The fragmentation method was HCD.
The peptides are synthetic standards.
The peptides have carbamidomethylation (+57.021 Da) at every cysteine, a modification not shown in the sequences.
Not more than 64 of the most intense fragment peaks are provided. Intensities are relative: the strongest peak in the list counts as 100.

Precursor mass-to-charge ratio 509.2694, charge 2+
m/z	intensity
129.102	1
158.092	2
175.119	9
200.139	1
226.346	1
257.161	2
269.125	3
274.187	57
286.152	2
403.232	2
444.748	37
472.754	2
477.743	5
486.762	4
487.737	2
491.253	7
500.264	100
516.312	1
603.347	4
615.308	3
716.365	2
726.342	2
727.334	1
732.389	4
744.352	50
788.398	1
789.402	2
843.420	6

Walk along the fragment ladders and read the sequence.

The precursor sits at m/z 509.2694 with charge 2+, so the neutral mass is 1016.524 Da.

From a start of water plus a proton (19.018), the y ions read from the C-terminal end:
y1 175.119: +156.101 = R
y2 274.187: +99.068 = V
y3 403.232: +129.045 = E
y4 516.312: +113.080 = L/I
y5 603.347: +87.035 = S
y6 732.389: +129.042 = E
Between the last y ion and the whole peptide (MH+): 285.14 = possibly E + R, or V + W

In the b series, reading runs from the N-terminus and begins at a proton (1.007):
b2 286.152: +285.145 = possibly E + R, or V + W
b? 615.308: +329.156 = an unread stretch
b? 744.352: +129.044 = E
b? 843.420: +99.068 = V
Interval from the last b ion to the full peptide (MH+ less H2O): 156.10 = R

Partial sequence: <gap 285.145>ESLEVR. Each L may be isoleucine.

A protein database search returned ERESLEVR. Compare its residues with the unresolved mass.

The gap of 285.145 is ER, calculated 285.144.
Peptide mass: 1016.525 Da (calculated).

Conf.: high, 99%
Fragment matches: 158.09 [y1-NH3]; 175.12 [y1]; 257.16 [y2-NH3]; 269.13 [b2-NH3]; 274.19 [y2]; 286.15 [b2]; 403.23 [y3]; 444.75 [y7^2+]; 500.26 [precursor-H2O^2+]; 516.31 [y4]; 603.35 [y5]; 615.31 [b5]; 726.34 [b6-H2O]; 732.39 [y6]; 744.35 [b6]; 843.42 [b7]